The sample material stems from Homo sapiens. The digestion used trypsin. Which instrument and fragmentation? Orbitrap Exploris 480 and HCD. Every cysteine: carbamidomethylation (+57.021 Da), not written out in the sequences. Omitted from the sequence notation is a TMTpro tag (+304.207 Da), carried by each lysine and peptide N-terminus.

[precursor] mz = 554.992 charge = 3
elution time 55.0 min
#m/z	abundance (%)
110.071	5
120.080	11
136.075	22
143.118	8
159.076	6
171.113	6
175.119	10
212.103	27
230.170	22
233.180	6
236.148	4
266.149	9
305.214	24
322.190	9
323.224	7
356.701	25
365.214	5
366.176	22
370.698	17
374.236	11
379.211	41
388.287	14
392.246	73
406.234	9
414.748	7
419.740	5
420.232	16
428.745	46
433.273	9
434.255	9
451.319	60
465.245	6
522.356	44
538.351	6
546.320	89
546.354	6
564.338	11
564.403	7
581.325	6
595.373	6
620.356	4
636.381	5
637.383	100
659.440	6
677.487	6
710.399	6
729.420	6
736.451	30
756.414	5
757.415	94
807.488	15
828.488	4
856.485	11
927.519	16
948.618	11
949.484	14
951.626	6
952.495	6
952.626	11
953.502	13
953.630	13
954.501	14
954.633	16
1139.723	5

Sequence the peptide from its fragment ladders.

With m/z 554.992 and charge 3+, the precursor has a neutral mass of 1661.954 Da.

Series: y; read from: C-terminus; start: water plus a proton (19.018):
y1 451.319: +432.301 = K(+304.21)
y2 522.356: +71.037 = A
y3 637.383: +115.027 = perhaps D
y4 736.451: +99.068 = V
y5 807.488: +71.037 = A
Last y ion to whole peptide (MH+): 855.47 = residues left unassigned

Take a proton (1.007) as the start and read the b series from the N-terminus:
b1 392.246: +391.239 = S with the terminal +304.21
b3 546.320: +154.074 = a gap (could be G + P, in either order)
b5 757.415: +211.095 = a gap (could be N + P, in either order)
b6 856.485: +99.070 = V
b7 927.519: +71.034 = A

From these steps alone: S[154.074 Da][211.095 Da]VAV[115.027 Da]AK.

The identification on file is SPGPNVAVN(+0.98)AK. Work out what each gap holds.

- PG: calculated 154.074, observed 154.074
- PN: calculated 211.096, observed 211.095
- N(+0.98): calculated 115.027, observed 115.027
Whole peptide: calculated 1661.960 Da, measured 1661.954.

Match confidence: very strong, 99%
Fragment annotation: 637.383 [y3], 757.415 [b5], 546.320 [b3], 392.246 [b1], 451.319 [y1], 522.356 [y2], 736.451 [y4], 212.103 [int PN], 305.214 [tag ion], 366.176 [int PGPN], 927.519 [b7], 807.488 [y5], 856.485 [b6], 143.118 [int VA-CO], 465.245 [int PGPNV], 729.420 [a5], 171.113 [int VA], 828.488 [a6], 620.356 [y3-NH3]